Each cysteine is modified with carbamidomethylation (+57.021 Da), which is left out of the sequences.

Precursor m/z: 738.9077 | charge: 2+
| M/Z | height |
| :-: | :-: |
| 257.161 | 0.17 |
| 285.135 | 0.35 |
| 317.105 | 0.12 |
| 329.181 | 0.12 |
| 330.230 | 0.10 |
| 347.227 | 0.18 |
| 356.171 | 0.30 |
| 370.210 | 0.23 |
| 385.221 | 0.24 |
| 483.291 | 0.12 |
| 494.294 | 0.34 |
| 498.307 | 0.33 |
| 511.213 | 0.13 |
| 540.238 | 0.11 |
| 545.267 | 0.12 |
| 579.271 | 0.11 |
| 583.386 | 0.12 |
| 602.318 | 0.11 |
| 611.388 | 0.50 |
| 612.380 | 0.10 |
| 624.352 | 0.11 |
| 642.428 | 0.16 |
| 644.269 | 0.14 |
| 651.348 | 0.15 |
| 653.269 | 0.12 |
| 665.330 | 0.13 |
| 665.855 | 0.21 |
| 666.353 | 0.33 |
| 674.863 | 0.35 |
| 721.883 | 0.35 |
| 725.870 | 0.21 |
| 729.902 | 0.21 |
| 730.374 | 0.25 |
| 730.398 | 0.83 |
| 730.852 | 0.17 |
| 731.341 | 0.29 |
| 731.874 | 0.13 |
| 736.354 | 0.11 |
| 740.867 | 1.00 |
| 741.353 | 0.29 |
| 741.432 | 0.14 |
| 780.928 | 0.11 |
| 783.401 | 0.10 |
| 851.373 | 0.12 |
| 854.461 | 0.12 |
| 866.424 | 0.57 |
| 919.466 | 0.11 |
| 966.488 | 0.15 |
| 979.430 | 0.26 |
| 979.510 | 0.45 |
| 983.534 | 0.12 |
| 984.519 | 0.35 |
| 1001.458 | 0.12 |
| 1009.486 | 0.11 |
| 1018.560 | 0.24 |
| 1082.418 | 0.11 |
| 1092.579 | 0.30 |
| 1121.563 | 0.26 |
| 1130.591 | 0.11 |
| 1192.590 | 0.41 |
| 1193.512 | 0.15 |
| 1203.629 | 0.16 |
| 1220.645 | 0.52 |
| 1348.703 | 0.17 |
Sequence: KQQLLENEFSLK, 99%
Modified residues: none
Formula: C66H109N17O21
Theoretical neutral mass: 1475.7984 Da
Explained intensity: 46%
Backbone bonds with an ion: 9 of 11
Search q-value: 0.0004
Precursor neutral mass: 1475.801 Da
Peak assignments: {"y3 +SLK": 347.23, "y4 +F": 494.29, "y7 +ENE": 866.42, "y8 +L": 979.51, "y9 +L": 1092.58, "y10 +Q": 1220.65, "y11 +Q": 1348.70, "y11 2+": 674.86, "b2 +KQ": 257.16, "b3 +Q": 385.22, "b4 +L": 498.31, "b5 +L": 611.39, "b7 +EN": 854.46, "b8 +E": 983.53, "b9 +F": 1130.59, "b11 2+ +SL": 665.86, "y10-NH3": 1203.63, "y10-NH3 2+": 602.32, "y11-NH3 2+": 666.35, "b8-NH3": 966.49, "parent-H2O 2+": 729.90, "parent-NH3 2+": 730.40, "int(QQL)": 370.21, "int(QQLL)": 483.29}

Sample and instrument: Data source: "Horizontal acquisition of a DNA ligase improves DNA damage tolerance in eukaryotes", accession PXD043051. organism=Adineta vaga. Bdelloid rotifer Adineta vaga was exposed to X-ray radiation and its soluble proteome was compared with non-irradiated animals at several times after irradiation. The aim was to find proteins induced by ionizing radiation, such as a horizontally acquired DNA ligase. The peptides come from proteins digested with trypsin. Instrument of acquisition: timsTOF Pro.